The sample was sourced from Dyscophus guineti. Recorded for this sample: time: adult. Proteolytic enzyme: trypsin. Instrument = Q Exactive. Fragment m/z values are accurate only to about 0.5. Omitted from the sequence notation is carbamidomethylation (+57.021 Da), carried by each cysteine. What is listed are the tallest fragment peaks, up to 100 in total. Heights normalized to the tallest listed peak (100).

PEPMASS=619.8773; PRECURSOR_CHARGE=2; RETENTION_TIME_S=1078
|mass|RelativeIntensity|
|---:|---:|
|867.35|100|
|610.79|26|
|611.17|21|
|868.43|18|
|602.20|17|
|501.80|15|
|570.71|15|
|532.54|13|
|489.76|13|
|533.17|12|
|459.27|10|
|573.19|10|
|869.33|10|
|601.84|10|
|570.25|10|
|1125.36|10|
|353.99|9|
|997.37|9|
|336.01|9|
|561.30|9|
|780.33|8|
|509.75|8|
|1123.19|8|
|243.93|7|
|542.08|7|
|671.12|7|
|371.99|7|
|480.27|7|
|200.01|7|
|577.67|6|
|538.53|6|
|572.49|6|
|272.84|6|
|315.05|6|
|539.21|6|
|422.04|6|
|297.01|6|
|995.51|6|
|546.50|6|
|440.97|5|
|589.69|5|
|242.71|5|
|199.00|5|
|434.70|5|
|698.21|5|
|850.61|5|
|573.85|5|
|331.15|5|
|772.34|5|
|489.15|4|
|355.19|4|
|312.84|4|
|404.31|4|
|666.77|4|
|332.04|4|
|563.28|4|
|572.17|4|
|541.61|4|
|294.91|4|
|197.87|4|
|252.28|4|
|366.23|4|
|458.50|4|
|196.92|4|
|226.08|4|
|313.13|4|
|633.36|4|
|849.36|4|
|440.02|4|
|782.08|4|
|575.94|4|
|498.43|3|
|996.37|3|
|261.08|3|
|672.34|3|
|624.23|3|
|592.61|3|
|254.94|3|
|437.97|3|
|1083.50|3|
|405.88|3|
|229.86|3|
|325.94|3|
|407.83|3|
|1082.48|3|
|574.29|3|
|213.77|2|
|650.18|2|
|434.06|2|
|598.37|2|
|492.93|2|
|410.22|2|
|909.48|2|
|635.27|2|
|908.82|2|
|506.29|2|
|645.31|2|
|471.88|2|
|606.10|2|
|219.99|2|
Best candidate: VGSQPVVIKSPK
Confidence in the match: 0.99
Runners-up: none
Elemental formula: C56H99N15O16 | Bond coverage: 7 of 11 | From protein: PRIT domain-containing protein (A0AAU7BBB6) | Order not shown by the fragments: S3-Q4, P5-V6, S10-K12
Assignments: [(867.35, "y8"), (610.79, "precursor-H2O²⁺"), (868.43, "y8 13C"), (570.71, "y11²⁺"), (459.27, "y4"), (353.99, "b4-H2O"), (336.01, "y6²⁺"), (561.30, "y11-H2O²⁺"), (780.33, "b8"), (371.99, "b4"), (331.15, "y3"), (572.17, "y5"), (849.36, "y8-H2O"), (1082.48, "y10"), (650.18, "b7-NH3")]